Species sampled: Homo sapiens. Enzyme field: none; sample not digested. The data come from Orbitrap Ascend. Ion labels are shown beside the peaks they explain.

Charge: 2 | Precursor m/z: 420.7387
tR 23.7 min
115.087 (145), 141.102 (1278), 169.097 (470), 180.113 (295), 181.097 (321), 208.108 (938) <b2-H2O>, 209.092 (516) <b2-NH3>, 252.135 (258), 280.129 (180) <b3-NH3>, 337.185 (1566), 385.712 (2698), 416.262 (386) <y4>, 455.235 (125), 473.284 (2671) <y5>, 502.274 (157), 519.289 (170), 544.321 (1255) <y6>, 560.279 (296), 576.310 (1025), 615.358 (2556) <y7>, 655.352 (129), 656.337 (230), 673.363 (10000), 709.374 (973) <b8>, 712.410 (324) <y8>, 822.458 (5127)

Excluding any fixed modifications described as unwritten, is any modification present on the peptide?
No, none to report.

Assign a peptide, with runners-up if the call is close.
#1 QPAAGGRAL [85%]
#2 QPAAGGARI [10%]

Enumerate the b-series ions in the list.
b8.

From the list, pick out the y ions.
y4, y5, y6, y7 and y8.